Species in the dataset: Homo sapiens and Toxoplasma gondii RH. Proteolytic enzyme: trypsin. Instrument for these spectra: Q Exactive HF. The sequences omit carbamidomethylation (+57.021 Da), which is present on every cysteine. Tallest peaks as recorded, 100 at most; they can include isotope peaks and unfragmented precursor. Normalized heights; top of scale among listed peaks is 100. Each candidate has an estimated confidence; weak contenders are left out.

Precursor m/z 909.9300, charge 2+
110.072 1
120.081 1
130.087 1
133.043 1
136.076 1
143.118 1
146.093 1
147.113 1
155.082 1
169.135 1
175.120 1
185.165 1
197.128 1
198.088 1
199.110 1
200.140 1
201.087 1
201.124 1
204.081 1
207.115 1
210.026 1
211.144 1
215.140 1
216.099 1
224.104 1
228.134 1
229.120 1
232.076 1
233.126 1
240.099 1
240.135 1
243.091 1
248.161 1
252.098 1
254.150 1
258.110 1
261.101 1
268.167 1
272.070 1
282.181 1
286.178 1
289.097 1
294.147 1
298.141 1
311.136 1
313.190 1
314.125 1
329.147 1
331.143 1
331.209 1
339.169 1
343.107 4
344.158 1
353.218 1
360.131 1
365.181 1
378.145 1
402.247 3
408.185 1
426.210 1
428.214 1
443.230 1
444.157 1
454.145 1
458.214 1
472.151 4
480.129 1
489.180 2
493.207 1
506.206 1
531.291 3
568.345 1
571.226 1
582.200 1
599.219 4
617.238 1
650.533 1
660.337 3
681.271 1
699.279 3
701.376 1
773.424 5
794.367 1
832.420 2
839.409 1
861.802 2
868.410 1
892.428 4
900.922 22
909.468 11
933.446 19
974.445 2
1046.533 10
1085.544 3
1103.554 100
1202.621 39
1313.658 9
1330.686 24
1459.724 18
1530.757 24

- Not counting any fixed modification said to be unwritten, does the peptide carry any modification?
  No, none.

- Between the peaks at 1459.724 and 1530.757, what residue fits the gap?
  The separation is 71.033, consistent with alanine (A) at residue mass 71.037.

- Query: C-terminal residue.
  Arginine, i.e. R.

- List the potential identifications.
  1. QCAEQVGLCLEEAGVR (99%)

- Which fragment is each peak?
  175.120 [y1]; 331.209 [y3]; 402.247 [y4]; 531.291 [y5]; 660.337 [y6]; 773.424 [y7]; 933.446 [y8]; 1046.533 [y9]; 1103.554 [y10]; 1202.621 [y11]; 1330.686 [y12]; 1459.724 [y13]; 1530.757 [y14]; 289.097 [b2]; 360.131 [b3]; 489.180 [b4]; 617.238 [b5]; 458.214 [y8-H2O++]; 1085.544 [y10-H2O]; 1313.658 [y12-NH3]; 272.070 [b2-NH3]; 343.107 [b3-NH3]; 472.151 [b4-NH3]; 599.219 [b5-H2O]; 699.279 [b6-NH3]; 868.410 [b8-H2O]; 261.101 [a2]; 900.922 [precursor-H2O++]; 200.140 [int QV-CO]; 201.087 [int AE]; 204.081 [int CA-CO]; 228.134 [int QV]; 232.076 [int CA]; 240.099 [int EQ-H2O]; 258.110 [int EQ]; 311.136 [int AEQ-H2O]; 329.147 [int AEQ]; 331.143 [int GLC]; 428.214 [int AEQV]; 133.043 [imm(C(cam))]

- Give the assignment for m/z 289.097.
  The identity of the m/z 289.097 peak is b2: the first 2 residues (QC), charge 1+.

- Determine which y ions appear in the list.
  y1, y3, y4, y5, y6, y7, y8, y9, y10, y11, y12, y13 and y14.